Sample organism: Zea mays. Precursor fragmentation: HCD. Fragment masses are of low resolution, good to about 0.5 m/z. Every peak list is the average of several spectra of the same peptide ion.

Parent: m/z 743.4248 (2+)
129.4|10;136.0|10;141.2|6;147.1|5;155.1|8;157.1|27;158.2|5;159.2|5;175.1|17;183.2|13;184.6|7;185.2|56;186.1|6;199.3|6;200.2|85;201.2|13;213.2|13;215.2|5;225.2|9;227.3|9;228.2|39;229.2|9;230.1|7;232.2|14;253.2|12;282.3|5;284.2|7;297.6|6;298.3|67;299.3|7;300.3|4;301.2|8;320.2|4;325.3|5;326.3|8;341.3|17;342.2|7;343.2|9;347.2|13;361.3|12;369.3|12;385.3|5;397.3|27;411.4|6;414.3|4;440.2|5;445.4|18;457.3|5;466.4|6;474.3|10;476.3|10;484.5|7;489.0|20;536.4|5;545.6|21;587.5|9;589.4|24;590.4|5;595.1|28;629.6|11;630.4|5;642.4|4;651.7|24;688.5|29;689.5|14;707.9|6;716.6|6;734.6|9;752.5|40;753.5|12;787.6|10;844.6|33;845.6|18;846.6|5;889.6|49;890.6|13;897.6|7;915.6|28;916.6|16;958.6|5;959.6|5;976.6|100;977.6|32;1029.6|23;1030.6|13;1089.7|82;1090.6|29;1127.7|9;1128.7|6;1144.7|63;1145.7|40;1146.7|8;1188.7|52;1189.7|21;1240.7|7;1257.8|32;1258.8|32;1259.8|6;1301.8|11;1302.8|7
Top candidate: ALIVLSHYLETAR [99%]
Chemical formula: C68H112N18O19 | Explained intensity: 52% | Cleavages seen: 12 of 12 | Residues whose order the peaks leave open: none
Interpreted peaks: y1 (175.1), y3 (347.2), y4 (476.3), y5 (589.4), y6 (752.5), y7 (889.6), y7²⁺ (445.4), y8 (976.6), y8²⁺ (489.0), y9 (1089.7), y9²⁺ (545.6), y10 (1188.7), y10²⁺ (595.1), y11 (1301.8), y11²⁺ (651.7), y12²⁺ (707.9), b2 (185.2), b3 (298.3), b4 (397.3), b8 (897.6), b11 (1240.7), y2-H2O (228.2), y8-H2O (958.6), y8-NH3 (959.6), b7-H2O (716.6), a4 (369.3), a2 or y1-H2O (157.1), imm. Y (136.0), y5 iso1 (590.4), y6 iso1 (753.5), y7 iso1 (890.6), y8 iso1 (977.6), y9 iso1 (1090.6), y10 iso1 (1189.7), y11 iso1 (1302.8)